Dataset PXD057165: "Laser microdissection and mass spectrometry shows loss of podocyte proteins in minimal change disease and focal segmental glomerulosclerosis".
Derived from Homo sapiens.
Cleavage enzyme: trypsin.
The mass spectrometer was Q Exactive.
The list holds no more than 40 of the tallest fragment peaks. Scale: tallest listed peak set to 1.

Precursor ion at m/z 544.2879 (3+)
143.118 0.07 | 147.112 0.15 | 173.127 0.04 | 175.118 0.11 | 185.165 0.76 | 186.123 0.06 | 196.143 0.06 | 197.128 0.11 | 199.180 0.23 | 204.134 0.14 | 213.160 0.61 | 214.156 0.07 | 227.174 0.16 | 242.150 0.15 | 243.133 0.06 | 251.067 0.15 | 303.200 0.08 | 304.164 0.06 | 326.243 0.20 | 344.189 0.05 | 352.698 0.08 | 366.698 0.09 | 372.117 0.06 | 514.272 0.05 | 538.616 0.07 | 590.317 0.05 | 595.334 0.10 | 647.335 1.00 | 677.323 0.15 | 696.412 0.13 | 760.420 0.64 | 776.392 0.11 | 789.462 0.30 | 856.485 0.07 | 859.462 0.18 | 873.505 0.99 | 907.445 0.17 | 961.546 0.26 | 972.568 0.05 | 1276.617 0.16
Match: QILDEAGKVGELCAGK - strong, 90%
PTMs: none
Chemical formula: C69H119N19O24S
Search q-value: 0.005
From protein: Vinculin (VCL, P18206)
Species: Homo sapiens
Order not fixed by the main ion series: Q1-I2, D4-K8, G10-A14
Identified fragments: 147.112 -> y1, 204.134 -> y2, 677.323 -> y7, 776.392 -> y8, 1276.617 -> y13, 242.150 -> b2, 186.123 -> y2-H2O, 214.156 -> a2, 538.616 -> p-NH3+++